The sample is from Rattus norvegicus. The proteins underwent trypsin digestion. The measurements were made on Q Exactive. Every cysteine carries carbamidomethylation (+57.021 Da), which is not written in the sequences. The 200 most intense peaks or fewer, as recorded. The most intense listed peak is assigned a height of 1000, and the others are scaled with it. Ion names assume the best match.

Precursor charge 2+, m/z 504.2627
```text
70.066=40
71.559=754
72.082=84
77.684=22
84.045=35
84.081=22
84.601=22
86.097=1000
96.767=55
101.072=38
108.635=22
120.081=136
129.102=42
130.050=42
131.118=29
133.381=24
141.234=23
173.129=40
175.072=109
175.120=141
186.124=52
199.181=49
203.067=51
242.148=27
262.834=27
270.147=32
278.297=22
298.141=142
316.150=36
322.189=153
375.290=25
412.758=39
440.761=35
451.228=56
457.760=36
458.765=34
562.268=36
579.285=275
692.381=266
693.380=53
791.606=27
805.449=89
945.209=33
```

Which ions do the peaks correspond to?
y1 175.12
y2 322.19
y3 451.23
y4 579.29
y5 692.38
y6 805.45
b2 203.07
b3 316.15
y4-NH3 562.27
b3-H2O 298.14
a2 175.07
int(LQ) 242.15
immonium E-H2O 84.05
immonium L/I 86.10
immonium Q 101.07
immonium F 120.08
y5 13C 693.38

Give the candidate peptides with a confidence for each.
DSLLQEFR (confidence 0.99)

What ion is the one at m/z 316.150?
The peak at m/z 316.150 comes from b3, that is, the first 3 residues (DSL), charge 1+.

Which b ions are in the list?
b2 and b3.

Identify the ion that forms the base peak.
The signal at m/z 86.097 corresponds to immonium L/I, namely the immonium ion of leucine or isoleucine.

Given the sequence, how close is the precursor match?
Computed m/z 504.2615, giving +2.5 ppm error.